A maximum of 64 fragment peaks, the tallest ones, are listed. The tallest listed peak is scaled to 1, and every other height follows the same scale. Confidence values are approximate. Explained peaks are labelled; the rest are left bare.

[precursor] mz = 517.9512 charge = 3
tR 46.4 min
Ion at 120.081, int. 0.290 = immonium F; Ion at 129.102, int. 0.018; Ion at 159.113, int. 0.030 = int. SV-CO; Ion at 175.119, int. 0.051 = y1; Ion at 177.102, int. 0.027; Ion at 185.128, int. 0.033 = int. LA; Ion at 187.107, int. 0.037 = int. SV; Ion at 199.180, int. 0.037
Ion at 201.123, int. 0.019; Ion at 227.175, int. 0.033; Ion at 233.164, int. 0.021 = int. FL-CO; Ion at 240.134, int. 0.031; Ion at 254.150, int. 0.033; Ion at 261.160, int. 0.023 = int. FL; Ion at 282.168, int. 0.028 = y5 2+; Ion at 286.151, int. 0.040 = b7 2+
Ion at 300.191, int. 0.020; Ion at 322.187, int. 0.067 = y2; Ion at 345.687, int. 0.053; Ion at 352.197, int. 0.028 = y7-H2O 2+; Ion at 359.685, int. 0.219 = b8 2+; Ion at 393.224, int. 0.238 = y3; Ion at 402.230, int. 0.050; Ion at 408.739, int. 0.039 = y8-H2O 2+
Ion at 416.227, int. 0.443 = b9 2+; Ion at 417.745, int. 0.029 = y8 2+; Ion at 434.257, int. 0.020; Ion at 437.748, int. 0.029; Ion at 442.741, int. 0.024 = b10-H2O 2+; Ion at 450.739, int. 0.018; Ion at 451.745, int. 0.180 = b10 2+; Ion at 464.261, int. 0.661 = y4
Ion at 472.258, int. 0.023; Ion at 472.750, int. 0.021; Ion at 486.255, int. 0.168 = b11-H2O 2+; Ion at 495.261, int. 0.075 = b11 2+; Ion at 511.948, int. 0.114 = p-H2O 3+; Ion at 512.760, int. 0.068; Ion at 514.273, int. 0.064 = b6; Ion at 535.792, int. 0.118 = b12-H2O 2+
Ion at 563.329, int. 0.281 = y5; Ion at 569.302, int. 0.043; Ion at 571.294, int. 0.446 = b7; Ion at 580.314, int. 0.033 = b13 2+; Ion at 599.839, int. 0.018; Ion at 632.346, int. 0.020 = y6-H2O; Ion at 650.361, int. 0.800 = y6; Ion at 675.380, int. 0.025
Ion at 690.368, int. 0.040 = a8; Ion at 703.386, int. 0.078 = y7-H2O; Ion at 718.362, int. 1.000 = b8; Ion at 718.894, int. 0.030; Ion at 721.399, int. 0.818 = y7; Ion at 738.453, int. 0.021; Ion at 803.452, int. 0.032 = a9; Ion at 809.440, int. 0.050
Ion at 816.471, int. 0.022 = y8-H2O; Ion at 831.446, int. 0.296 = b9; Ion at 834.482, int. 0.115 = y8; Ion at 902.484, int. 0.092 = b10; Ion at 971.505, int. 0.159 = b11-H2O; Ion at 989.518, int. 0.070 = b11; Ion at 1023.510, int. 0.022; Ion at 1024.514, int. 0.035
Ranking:
- RGGGSVGFLASVAAFR: 99%
Chemical formula: C69H110N22O19
Monoisotopic mass: 1550.8318 Da
Mass error: +0.0 ppm
Backbone bonds with an ion: 10 of 15
Neutral mass: 1550.832 Da

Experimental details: Sample conditions: run type: standard. Note that fragmentation was by HCD. No biological sample was used; the peptides were synthesised.